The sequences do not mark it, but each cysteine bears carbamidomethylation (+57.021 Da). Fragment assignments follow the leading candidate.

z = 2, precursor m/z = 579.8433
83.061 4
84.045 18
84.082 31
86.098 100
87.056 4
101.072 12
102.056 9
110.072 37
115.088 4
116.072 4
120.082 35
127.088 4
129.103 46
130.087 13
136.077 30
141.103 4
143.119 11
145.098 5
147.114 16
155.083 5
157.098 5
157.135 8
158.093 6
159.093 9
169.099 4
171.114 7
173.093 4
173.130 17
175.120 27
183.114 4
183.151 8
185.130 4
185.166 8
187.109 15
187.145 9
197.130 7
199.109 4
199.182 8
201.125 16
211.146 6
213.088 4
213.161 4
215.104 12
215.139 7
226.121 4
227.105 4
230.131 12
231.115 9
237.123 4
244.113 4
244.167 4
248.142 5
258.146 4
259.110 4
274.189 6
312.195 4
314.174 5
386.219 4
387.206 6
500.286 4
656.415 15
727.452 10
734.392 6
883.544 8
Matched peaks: 175.120 [y1], 656.415 [y6], 727.452 [y7], 883.544 [y9], 158.093 [y1-NH3], 259.110 [b2-NH3], 101.072 [a1], 248.142 [a2], 84.045 [immonium Q-NH3], 86.098 [immonium L/I], 120.082 [immonium F]
What it could be:
1. QFGVAPLTVAR [90%]
PTMs: none
Monoisotopic mass: 1157.6557 Da
Mass error: +14.1 ppm
Explained intensity: 34%
Bonds covered: 4 of 10
Precursor neutral mass: 1157.672 Da
Order not fixed by the main ion series: Q1-F2, G3-V4, P6-A10

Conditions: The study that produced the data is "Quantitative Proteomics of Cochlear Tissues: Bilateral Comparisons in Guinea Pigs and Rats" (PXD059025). Species in the dataset: Rattus norvegicus and Cavia porcellus. Recorded for this sample: run type: fraction series; material: cochlea (whole tissue); health: healthy; extract: SDS-PAGE in-gel trypsin digest; fraction: gel slice 2. Enzymatic digestion was performed using trypsin. Fragmentation by HCD; spectra measured on Q Exactive.